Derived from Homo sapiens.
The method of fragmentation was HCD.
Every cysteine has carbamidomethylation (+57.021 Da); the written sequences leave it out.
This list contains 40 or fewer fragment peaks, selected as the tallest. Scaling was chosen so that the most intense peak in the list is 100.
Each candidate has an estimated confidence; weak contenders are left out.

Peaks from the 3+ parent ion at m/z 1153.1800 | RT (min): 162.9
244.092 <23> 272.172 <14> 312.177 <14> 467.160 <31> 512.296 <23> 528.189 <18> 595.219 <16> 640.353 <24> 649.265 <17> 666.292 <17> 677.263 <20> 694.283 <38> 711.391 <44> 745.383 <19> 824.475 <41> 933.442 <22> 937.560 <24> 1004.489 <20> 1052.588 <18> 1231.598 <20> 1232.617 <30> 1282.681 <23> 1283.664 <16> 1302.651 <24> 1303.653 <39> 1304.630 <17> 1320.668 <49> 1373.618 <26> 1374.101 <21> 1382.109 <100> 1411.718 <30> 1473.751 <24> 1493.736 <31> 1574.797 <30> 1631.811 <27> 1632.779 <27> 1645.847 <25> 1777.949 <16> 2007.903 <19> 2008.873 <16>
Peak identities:
* 312.177 = y2
* 512.296 = y4
* 640.353 = y5
* 711.391 = y6
* 824.475 = y7
* 937.560 = y8
* 1052.588 = y9
* 1282.681 = y11
* 1411.718 = y12
* 1574.797 = y13
* 1631.811 = y14
* 2007.903 = y17
* 1382.109 = y23^2
* 467.160 = b4
* 595.219 = b5
* 694.283 = b6
* 1373.618 = y23-17^2
* 677.263 = b6-17
* 666.292 = a6
* 244.092 = internal DQ
Putative peptide: YGMDQVPESWQQSCEGYEETDILAQSLHR isolated at M+1 (90%)
Modifications: only the fixed ones | Molecular formula: C147H218N40O53S2 | Monoisotopic mass: 3455.5034 Da | Intensity explained: 56% | Bond coverage: 15 of 28 | Protein match: ADP-ribosylhydrolase ARH3 (ADPRS, Q9NX46) | Residues: 330-358 | Protein's organism: Homo sapiens | Neutral mass: 3456.518 Da (M+1 peak) | Order taken from the database: Y1-D4, P7-Q12, S13-E15, E19-T20, S26-L27, H28-R29